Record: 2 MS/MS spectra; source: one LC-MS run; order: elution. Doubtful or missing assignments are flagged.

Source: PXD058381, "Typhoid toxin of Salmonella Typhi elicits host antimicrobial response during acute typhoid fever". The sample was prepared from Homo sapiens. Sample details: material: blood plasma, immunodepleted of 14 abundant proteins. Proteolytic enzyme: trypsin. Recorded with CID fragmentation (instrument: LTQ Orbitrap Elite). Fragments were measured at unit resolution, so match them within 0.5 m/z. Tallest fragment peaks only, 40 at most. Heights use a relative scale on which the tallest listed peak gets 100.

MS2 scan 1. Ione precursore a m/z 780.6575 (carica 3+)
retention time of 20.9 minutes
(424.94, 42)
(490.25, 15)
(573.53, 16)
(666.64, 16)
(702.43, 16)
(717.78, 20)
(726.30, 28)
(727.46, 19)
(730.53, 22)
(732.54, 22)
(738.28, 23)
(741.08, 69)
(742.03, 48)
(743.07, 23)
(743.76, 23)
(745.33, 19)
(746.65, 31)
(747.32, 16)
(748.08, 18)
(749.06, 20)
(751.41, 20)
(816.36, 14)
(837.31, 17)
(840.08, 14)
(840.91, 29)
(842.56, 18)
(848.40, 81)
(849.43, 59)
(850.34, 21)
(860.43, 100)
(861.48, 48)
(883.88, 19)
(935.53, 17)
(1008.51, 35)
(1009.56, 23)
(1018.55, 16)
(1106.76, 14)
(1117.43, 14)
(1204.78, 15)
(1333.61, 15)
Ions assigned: 751.41 = y6; 848.40 = y7; 424.94 = y7^2; 1008.51 = y8; 741.08 = y12^2; 702.43 = b5; 860.43 = b7; 1117.43 = b9; 666.64 = b11^2; 746.65 = b12^2; 842.56 = b7-H2O; 861.48 = b7 13C; 1009.56 = y8 13C
Candidate sequences:
1) (fo)-RPYQEGTPC(cam)SQC(cam)PSGYHC(cam)K [35%]
2) something else [65%]

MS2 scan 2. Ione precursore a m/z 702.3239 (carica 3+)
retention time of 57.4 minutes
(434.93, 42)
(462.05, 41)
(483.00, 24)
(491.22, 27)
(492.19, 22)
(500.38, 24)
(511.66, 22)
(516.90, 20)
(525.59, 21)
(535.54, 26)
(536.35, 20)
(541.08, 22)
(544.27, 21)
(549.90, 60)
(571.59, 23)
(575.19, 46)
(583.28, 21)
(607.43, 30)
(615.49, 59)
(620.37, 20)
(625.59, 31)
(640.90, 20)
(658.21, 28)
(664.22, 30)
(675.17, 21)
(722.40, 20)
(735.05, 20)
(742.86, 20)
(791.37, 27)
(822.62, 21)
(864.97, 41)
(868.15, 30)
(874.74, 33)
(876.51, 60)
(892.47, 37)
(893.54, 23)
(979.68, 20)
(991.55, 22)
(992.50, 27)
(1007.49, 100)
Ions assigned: 462.05 = y4; 575.19 = y5; 722.40 = y6; 892.47 = y8; 1007.49 = y9; 625.59 = y16^3; 664.22 = y17^3; 868.15 = b7; 434.93 = b7^2; 500.38 = b8^2; 549.90 = b9^2; 607.43 = b10^2; 822.62 = b14^2; 893.54 = y8 13C
Candidate sequences:
1) DDKHEQDMVN(deam)GIM(ox)LSVEK [65%]
2) something else [35%]